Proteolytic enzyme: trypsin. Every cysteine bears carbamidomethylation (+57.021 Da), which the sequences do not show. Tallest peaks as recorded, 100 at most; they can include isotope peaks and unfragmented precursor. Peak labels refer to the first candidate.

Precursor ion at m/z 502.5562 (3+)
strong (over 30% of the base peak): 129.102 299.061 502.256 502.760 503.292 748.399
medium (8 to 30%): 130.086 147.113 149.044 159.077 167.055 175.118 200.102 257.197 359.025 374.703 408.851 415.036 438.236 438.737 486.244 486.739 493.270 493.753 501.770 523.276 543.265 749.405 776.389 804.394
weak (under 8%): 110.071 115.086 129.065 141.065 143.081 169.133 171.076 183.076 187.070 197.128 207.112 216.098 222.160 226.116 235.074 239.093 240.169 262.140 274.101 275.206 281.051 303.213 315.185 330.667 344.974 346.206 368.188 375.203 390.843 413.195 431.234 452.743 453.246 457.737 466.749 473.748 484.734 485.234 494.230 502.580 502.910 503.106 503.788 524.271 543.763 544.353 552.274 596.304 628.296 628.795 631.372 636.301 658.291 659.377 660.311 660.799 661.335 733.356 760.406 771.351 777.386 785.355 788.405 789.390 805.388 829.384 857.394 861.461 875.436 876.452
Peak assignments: 175.118 = y1 +R, 523.276 = y5, 262.140 = y5²⁺, 330.667 = y6²⁺ +H, 486.244 = y9²⁺ +PVD, 543.265 = y10²⁺ +N, 660.311 = y12²⁺ +SM[Oxidation], 187.070 = b2 +GE, 274.101 = b3 +S, 857.394 = y8-NH3, 628.296 = y12-CH4SO²⁺, 159.077 = a2, 110.071 = imm H, 543.763 = y10²⁺ 13C, 628.795 = y12-CH4SO²⁺ 13C
Best match: GESM[Oxidation]NPVDHPHGGR
Conf.: probable, 90%
Molecular formula: C60H92N22O22S
Monoisotopic mass: 1504.6477 Da
Mass error: -0.6 ppm
Share of listed intensity explained: 11%
Bond coverage: 7 of 13